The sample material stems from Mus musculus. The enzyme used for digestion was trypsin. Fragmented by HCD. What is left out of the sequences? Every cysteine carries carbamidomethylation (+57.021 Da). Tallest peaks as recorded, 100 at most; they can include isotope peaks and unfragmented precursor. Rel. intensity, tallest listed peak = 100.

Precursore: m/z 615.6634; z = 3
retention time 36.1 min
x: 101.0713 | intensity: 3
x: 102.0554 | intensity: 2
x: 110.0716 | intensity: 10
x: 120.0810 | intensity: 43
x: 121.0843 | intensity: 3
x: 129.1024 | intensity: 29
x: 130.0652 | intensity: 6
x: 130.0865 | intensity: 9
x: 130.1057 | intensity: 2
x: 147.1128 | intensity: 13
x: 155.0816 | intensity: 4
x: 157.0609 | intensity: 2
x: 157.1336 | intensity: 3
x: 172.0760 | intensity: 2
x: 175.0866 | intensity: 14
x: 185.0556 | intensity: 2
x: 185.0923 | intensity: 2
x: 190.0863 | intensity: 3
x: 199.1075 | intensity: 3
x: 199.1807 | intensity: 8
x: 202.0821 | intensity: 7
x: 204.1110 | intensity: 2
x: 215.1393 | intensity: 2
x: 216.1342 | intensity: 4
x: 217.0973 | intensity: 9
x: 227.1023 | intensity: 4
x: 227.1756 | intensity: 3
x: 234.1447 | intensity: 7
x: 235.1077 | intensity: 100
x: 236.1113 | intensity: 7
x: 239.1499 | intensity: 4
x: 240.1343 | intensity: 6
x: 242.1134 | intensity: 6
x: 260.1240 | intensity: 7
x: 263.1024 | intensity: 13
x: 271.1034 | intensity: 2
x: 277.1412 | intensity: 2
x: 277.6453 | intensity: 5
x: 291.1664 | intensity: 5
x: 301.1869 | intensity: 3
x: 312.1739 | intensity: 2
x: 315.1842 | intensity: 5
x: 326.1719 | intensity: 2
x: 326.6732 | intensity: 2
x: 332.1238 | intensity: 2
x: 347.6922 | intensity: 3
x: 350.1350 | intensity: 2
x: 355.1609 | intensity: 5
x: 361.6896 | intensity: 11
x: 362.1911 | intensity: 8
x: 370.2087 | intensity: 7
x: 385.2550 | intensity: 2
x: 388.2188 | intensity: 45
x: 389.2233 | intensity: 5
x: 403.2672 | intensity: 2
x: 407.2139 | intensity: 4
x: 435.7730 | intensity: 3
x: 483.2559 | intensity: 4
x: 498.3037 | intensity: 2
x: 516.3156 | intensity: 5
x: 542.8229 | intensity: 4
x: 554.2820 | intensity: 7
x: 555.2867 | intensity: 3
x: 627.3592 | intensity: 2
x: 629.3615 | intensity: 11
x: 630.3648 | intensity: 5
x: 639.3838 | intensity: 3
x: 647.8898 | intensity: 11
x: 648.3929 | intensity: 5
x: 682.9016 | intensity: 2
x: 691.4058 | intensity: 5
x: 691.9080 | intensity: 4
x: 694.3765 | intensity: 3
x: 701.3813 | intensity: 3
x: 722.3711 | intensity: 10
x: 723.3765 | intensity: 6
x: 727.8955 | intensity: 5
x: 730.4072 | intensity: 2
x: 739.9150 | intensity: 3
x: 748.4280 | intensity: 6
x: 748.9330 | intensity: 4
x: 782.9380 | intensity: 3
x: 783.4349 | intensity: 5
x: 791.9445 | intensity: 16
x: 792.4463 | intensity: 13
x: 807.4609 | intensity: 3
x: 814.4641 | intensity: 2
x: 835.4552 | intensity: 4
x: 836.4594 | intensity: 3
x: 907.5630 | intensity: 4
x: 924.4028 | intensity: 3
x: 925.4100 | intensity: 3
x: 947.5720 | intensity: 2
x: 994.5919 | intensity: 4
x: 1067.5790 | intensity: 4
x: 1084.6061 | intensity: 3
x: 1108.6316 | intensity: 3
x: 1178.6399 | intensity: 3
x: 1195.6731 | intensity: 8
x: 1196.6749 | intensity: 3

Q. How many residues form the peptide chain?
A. Number of residues: 16.

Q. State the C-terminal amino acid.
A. K, that is, lysine.

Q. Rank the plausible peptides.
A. {"DFSNSPLHRFKKPGSK": 0.99}

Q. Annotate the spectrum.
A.
110.0716,Imm-H
120.0810,Imm-F
121.0843,Imm-F isotope
129.1024,y_1-H2O
130.0865,y_1-NH3
130.1057,y_1-H2O isotope
147.1128,y_1
155.0816,internal PG
185.0923,internal SP
202.0821,internal SN
216.1342,y_2-H2O
234.1447,y_2
235.1077,a_2
236.1113,a_2 isotope
242.1134,internal PGS
263.1024,b_2
291.1664,y_3
332.1238,b_3-H2O
350.1350,b_3
370.2087,y_4-H2O
388.2188,y_4
389.2233,y_4 isotope
498.3037,y_5-H2O
516.3156,y_5
542.8229,y_9(2+)
639.3838,y_11-NH3(2+)
647.8898,y_11(2+)
648.3929,y_11(2+) isotope
691.4058,y_12(2+)
691.9080,y_12(2+) isotope
739.9150,y_13-NH3(2+)
748.4280,y_13(2+)
748.9330,y_13(2+) isotope
782.9380,y_14-H2O(2+)
783.4349,y_14-NH3(2+)
791.9445,y_14(2+)
792.4463,y_14(2+) isotope
947.5720,y_8

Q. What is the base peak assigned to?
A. What appears at m/z 235.1077 is a_2, namely the first 2 residues (DF), charge 1+, minus CO.

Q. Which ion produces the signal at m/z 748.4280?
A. Peak at m/z 748.4280, assigned y_13(2+): the last 13 residues (NSPLHRFKKPGSK), charge 2+.

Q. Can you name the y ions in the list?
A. y1, y2, y3, y4, y5, y8, y9, y11, y12, y13 and y14.